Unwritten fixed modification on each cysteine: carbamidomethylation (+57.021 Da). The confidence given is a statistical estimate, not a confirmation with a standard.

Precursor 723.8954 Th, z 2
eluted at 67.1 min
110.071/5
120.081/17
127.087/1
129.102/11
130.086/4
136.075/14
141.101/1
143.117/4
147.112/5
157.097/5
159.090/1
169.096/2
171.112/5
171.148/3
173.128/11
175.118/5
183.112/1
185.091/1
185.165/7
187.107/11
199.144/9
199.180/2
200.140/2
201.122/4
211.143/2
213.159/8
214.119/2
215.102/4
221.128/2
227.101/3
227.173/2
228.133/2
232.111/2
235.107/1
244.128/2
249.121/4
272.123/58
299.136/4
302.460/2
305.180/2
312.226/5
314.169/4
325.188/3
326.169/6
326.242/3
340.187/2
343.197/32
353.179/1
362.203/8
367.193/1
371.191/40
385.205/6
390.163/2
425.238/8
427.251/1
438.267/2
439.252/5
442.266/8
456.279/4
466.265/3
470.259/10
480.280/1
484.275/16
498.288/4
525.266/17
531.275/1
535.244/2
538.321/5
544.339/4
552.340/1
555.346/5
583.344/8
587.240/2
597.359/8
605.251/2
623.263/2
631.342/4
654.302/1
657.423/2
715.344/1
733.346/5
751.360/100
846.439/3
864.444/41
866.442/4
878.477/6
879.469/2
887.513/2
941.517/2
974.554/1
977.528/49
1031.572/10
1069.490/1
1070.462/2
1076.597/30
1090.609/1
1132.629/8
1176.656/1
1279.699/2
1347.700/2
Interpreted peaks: 147.112: y1+, 305.180: y3+, 362.203: y4+, 525.266: y5+, 654.302: y6+, 751.360: y7+, 864.444: y8+, 977.528: y9+, 1076.597: y10+, 1347.700: y13+, 157.097: b2+, 272.123: b3+, 371.191: b4+, 470.259: b5+, 583.344: b6+, 130.086: y1-NH3+, 733.346: y7-H2O+, 846.439: y8-H2O+, 353.179: b4-H2O+, 129.102: a2+, 244.128: a3+, 343.197: a4+, 442.266: a5+, 555.346: a6+, 171.148: internal-VV-CO, 185.165: internal-VL-CO, 187.107: internal-DV-CO, 199.144: internal-VV, 199.180: internal-LL-CO, 211.143: internal-LP, 213.159: internal-VL, 215.102: internal-DV, 227.101: internal-PE, 227.173: internal-LL, 312.226: internal-VVL, 314.169: internal-DVV, 326.242: internal-VLL, 340.187: internal-LPE, 390.163: internal-PEY, 427.251: internal-DVVL, 605.251: internal-PEYGGT, 136.075: immonium Y
Call: VGDVVLLPEYGGTK - 99%
Modifications: none
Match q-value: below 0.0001
From protein: 10 kDa heat shock protein, mitochondrial (100114790, A0A7M7G263)
Residues whose order the peaks leave open: G12-T13

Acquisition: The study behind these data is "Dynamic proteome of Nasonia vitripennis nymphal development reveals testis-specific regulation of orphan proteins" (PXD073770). The sample was prepared from Nasonia vitripennis. Peptides were produced with trypsin as the protease. The mass spectrometer used for acquisition was Q Exactive HF.